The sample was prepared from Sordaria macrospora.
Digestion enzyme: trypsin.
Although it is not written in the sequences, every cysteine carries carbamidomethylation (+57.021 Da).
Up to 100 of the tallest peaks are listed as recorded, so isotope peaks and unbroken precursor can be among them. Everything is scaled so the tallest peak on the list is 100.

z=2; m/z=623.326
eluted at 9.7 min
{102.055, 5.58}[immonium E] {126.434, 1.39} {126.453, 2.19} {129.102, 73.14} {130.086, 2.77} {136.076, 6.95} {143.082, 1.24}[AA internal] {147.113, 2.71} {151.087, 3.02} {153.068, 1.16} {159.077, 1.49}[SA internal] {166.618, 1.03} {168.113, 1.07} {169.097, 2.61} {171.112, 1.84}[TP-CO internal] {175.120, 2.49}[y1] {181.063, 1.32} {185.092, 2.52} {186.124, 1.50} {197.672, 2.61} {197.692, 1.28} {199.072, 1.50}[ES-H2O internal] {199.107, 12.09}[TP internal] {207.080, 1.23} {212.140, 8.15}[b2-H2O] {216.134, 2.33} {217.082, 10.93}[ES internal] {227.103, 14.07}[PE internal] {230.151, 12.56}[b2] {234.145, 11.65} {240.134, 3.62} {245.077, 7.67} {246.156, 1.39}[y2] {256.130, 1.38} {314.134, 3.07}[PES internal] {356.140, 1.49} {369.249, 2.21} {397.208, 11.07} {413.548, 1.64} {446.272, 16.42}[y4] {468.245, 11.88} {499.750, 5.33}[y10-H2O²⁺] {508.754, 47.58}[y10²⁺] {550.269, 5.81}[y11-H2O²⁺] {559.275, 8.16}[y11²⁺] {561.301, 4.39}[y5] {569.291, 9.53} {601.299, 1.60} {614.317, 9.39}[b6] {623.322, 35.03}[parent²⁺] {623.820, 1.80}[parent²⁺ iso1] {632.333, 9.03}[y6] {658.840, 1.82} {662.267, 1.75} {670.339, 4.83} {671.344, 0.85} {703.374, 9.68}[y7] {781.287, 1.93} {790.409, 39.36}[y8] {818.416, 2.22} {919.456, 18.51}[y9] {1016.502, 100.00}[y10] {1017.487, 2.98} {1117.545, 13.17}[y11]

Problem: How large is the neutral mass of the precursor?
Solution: Taking the proton mass 1.00728 off the m/z and then multiplying by 2 gives 1244.637 Da.

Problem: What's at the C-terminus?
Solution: R (arginine).

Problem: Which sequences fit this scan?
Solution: KTPESAADSLAR
Confidence: high

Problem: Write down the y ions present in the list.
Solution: y1, y2, y4, y5, y6, y7, y8, y9, y10 and y11.

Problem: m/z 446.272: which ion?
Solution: m/z 446.272 is identified as y4, representing the last 4 residues (SLAR), charge 1+.